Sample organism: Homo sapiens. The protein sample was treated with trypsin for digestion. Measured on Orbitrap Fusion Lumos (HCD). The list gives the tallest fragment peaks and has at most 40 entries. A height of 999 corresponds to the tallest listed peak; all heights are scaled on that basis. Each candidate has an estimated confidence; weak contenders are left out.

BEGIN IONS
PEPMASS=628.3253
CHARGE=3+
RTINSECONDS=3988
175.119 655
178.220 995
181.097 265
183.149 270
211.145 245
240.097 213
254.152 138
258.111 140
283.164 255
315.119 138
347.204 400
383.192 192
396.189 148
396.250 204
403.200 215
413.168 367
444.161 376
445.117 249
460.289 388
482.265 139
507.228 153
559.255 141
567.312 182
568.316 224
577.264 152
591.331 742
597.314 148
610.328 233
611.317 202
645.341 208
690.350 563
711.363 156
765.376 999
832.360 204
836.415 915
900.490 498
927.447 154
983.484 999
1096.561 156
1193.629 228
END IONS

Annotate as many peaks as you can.
  175.119 y1 +R
  347.204 y3 +TA
  460.289 y4 +L
  591.331 y5 +M
  765.376 y6 +C[Propionamide]
  383.192 y6²⁺
  836.415 y7 +A
  983.484 y8 +F
  1096.561 y9 +L
  1193.629 y10 +P
  597.314 y10²⁺
  690.350 b7
  900.490 b9 +PL
  396.189 b5-H2O
  183.149 PL-CO internal
  211.145 PL internal

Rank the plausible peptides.
#1 LGAGDLYPLFAC[Propionamide]MLTAR: 85%

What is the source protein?
AarF domain-containing protein kinase 1 (ADCK1, Q86TW2), residues 375 to 391.

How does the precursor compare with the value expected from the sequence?
The theoretical m/z is 628.3233, which gives an error of +3.2 ppm.

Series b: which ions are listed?
b7 and b9.

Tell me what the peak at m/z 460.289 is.
The peak at m/z 460.289 belongs to y4, i.e. the last 4 residues (LTAR), charge 1+.